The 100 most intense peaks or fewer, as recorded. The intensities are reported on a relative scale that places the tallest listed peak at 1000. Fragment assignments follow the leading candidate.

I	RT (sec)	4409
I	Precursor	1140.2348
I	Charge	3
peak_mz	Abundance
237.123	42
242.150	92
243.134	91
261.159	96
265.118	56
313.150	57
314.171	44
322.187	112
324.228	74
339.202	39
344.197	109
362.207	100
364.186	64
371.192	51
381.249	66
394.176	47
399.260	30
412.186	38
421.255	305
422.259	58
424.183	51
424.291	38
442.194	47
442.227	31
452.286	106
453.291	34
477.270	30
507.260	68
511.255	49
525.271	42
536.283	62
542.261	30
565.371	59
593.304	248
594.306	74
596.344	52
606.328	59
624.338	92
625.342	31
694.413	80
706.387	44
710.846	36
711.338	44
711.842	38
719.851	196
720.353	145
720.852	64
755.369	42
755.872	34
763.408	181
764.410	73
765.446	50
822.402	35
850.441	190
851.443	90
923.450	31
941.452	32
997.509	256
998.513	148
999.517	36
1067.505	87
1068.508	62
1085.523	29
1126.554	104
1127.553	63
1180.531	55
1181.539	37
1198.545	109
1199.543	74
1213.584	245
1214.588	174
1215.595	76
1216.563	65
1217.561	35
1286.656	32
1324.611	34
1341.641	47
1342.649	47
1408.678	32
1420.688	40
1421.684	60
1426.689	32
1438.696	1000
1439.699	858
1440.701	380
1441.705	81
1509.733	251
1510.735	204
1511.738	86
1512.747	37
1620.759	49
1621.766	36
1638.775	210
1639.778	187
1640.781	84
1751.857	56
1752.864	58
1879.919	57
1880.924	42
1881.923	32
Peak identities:
- y2 +FR, 322.187
- y3 +V, 421.255
- y4 +D, 536.283
- y5 +G, 593.304
- y6 +L, 706.387
- y7 +G, 763.408
- y8 +S, 850.441
- y9 +F, 997.509
- y10 +E, 1126.554
- y11 +S, 1213.584
- y12 +Q, 1341.641
- y13 +P, 1438.696
- y13 2+, 719.851
- y14 +A, 1509.733
- y14 2+, 755.369
- y15 +E, 1638.775
- y16 +I, 1751.857
- y18 +GA, 1879.919
- b2 +LF, 261.159
- b3 +T, 362.207
- b4 +Y, 525.271
- b5 +V, 624.338
- b10, 1085.523
- b11 +M, 1216.563
- b13 +PI, 1426.689
- y12-NH3, 1324.611
- y13-H2O, 1420.688
- y13-H2O 2+, 710.846
- y13-NH3 2+, 711.338
- y15-H2O, 1620.759
- b3-H2O, 344.197
- b4-H2O, 507.260
- b5-H2O, 606.328
- b7-H2O, 822.402
- b8-H2O, 923.450
- b10-H2O, 1067.505
- b11-H2O, 1198.545
- b13-H2O, 1408.678
- a5, 596.344
- internal-TY-CO, 237.123
- internal-LGA, 242.150
- internal-IE, 243.134
- internal-TY, 265.118
- internal-PQS, 313.150
- internal-AIE, 314.171
- internal-PIL, 324.228
- internal-TYV, 364.186
- internal-GAIE, 371.192
- internal-PILG, 381.249
- internal-FTY-H2O, 394.176
- internal-FTY, 412.186
- internal-PQSE, 442.194
- internal-PILGA, 452.286
- internal-FTYV, 511.255
- internal-PILGAI, 565.371
- y3 isotope, 422.259
- internal-PILGA isotope, 453.291
- y5 isotope, 594.306
- b5 isotope, 625.342
- y13-NH3 2+ isotope, 711.842
- y13 2+ isotope, 720.353
- y13 2+ 2nd isotope, 720.852
- y14 2+ isotope, 755.872
- y7 isotope, 764.410
- y8 isotope, 851.443
- y9 isotope, 998.513
- y9 2nd isotope, 999.517
- b10-H2O isotope, 1068.508
- y10 isotope, 1127.553
- b11-H2O isotope, 1199.543
- y11 isotope, 1214.588
- y11 2nd isotope, 1215.595
- b11 isotope, 1217.561
- y12 isotope, 1342.649
- y13-H2O isotope, 1421.684
- y13 isotope, 1439.699
- y13 2nd isotope, 1440.701
- y13 3rd isotope, 1441.705
- y14 isotope, 1510.735
- y14 2nd isotope, 1511.738
- y14 3rd isotope, 1512.747
- y15-H2O isotope, 1621.766
- y15 isotope, 1639.778
- y15 2nd isotope, 1640.781
- y16 isotope, 1752.864
- y18 isotope, 1880.924
- y18 2nd isotope, 1881.923
Putative IDs: {"LFTYVSETGSMPILGAIEAPQSEFSGLGDVFR": 0.99}
PTMs: none; Precursor mass error: +0.7 ppm; Share of listed intensity explained: 95%; Cleavages seen: 23 of 31; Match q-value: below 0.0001; From protein: Ferritin (ftnA, B6EGR6); Species: Aliivibrio salmonicida; Neutral mass: 3417.683 Da; Order not fixed by the main ion series: L1-F2, S6-S10, P12-I13, G15-A16, F31-R32

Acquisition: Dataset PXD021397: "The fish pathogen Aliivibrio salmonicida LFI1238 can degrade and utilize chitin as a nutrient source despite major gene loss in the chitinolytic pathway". Derived from Aliivibrio salmonicida LFI1238. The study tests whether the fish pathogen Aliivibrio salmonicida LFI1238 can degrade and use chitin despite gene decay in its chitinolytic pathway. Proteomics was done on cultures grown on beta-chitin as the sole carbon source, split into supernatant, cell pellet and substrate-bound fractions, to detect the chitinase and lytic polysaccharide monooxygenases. Conditions of this sample: strain: LFI1238; medium: minimal medium with 1% beta-chitin as sole carbon source; time: mid-exponential phase. Protease: trypsin. Instrument used: Q Exactive. Fragmentation used: HCD.